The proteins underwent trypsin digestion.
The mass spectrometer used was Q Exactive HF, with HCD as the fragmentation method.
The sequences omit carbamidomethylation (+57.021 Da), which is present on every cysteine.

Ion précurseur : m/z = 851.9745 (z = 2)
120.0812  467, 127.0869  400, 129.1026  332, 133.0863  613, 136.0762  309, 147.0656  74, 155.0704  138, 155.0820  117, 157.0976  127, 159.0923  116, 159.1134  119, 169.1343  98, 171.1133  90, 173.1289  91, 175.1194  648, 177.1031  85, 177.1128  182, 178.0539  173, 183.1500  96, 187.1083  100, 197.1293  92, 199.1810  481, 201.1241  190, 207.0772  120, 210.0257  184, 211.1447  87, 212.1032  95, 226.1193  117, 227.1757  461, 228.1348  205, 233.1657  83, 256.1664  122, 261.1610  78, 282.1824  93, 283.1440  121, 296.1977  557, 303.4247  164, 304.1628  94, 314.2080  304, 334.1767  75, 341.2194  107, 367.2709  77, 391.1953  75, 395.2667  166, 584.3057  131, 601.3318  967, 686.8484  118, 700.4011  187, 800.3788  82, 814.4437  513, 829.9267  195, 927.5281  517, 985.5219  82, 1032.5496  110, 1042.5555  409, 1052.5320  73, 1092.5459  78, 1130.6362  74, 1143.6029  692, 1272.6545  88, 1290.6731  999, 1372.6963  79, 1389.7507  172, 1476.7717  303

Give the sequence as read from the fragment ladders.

Charge 2+ and m/z 851.9745 put the neutral mass of the precursor at 1701.934 Da.

From a start of water plus a proton (19.018), the y ions read from the C-terminal end:
y1 175.1194: +156.1016 = R
y2 304.1628: +129.0434 = E
y3 391.1953: +87.0325 = S
y5 601.3318: +210.1365 = a gap, perhaps L/I + P
y6 700.4011: +99.0693 = V
y7 814.4437: +114.0426 = N
y8 927.5281: +113.0844 = L/I
y9 1042.5555: +115.0274 = D
y10 1143.6029: +101.0474 = T
y11 1290.6731: +147.0702 = F
y12 1389.7507: +99.0776 = V
y13 1476.7717: +87.0210 = S
Subtracting the last y ion from MH+: 226.17 = maybe L/I + L/I

Take a proton (1.007) as the start and read the b series from the N-terminus:
b2 227.1757: +226.1684 = maybe L/I + L/I
b3 314.2080: +87.0323 = S

Sequence with mass gaps: [226.1684 Da]SVFTDLNV[210.1365 Da]SER. Each L may be isoleucine.

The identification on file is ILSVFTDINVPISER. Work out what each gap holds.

- IL: calculated 226.168, observed 226.1684
- PI: calculated 210.137, observed 210.1365
The peptide's calculated mass is 1701.930 Da.

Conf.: very high
Matched peaks:
120.08: imm(F)
159.11: SV-CO internal
169.13: VP-CO internal
173.13: LS-CO internal
175.12: y(1)+
183.15: PI-CO internal
187.11: SV internal
197.13: VP internal
199.18: a(2)+
201.12: LS internal
211.14: PI internal
227.18: b(2)+
228.13: IN internal
296.20: b(3)-H2O+
304.16: y(2)+
314.21: b(3)+
334.18: SVF internal
391.20: y(3)+
395.27: b(4)-H2O+
584.31: y(5)-NH3+
601.33: y(5)+
700.40: y(6)+
814.44: y(7)+
927.53: y(8)+
1042.56: y(9)+
1143.60: y(10)+
1272.65: y(11)-H2O+
1290.67: y(11)+
1389.75: y(12)+
1476.77: y(13)+